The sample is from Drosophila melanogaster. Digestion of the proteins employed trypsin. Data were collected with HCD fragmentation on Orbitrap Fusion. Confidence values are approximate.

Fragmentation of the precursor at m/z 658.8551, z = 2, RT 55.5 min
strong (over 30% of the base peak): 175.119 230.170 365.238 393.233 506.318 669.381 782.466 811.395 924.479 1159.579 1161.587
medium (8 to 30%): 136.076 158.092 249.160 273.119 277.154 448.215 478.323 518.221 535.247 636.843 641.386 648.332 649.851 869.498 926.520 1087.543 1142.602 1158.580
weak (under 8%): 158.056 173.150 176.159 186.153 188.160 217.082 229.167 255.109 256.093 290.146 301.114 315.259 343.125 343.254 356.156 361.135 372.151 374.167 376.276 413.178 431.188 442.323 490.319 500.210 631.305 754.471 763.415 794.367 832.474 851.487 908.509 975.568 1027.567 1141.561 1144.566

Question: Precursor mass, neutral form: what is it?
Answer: 1315.696 Da [(m/z − 1.00728) × 2].

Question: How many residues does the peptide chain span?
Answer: Residues: 9.

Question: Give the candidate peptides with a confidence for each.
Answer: [TMT6plex]-YIYLSGTDR
Probability: 99%
Lower-ranked matches: none

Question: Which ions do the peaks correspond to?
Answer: y1 at 175.12 | y2 at 290.15 | y4 at 448.22 | y5 at 535.25 | y6 at 648.33 | y7 at 811.40 | y8 at 924.48 | b1 at 393.23 | b2 at 506.32 | b3 at 669.38 | b4 at 782.47 | b5 at 869.50 | b6 at 926.52 | b7 at 1027.57 | b8 at 1142.60 | y1-NH3 at 158.09 | y2-NH3 at 273.12 | y3-NH3 at 374.17 | y4-NH3 at 431.19 | y5-NH3 at 518.22 | y6-NH3 at 631.31 | y7-NH3 at 794.37 | b5-H2O at 851.49 | b6-H2O at 908.51 | a1 at 365.24 | a2 at 478.32 | a3 at 641.39 | a4 at 754.47 | prec-H2O++ at 649.85 | internal-TD at 217.08 | internal-IY-CO at 249.16 | internal-IY at 277.15 | internal-SGTD at 361.14 | imm Y at 136.08 | intact tag at 230.17